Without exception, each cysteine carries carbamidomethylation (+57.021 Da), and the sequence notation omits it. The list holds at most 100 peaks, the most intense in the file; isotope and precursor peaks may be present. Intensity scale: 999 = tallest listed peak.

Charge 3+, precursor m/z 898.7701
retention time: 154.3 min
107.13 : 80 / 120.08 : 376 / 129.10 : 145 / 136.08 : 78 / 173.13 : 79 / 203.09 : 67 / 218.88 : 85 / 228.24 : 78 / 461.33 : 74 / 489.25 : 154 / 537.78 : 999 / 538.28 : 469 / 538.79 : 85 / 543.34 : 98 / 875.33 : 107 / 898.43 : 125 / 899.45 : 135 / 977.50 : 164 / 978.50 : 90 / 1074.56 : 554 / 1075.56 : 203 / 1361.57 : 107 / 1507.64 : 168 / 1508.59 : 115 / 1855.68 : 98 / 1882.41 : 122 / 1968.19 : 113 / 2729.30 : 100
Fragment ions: 537.78 y10²⁺ | 1074.56 y10 | 538.28 y10²⁺ iso1 | 120.08 imm F | 1075.56 y10 iso1 | 1507.64 b13 | 977.50 y9 | 489.25 y9²⁺ | 129.10 y1-H2O | 978.50 y9 iso1 | 538.79 y10²⁺ iso2 | 173.13 a2 | 136.08 imm Y
Sequence: VTLYQDAHMEDGFLPPIYQSGGQK
Reliability: tentative
Precursor neutral mass: 2693.288 Da

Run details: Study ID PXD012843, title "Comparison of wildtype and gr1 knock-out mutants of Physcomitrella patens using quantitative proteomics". The sample analysed here came from Physcomitrium patens. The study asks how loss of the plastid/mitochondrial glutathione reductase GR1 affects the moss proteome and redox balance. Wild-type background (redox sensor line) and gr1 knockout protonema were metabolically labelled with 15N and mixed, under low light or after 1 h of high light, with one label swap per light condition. Experimental condition: material: protonema; treatment: high light; time: 1 h; mixed genotypes: wild type background (plastid roGFP2 sensor line) and gr1 knockout. Proteolytic enzyme: trypsin. Peptides were fragmented with HCD and the spectra were recorded on Q Exactive.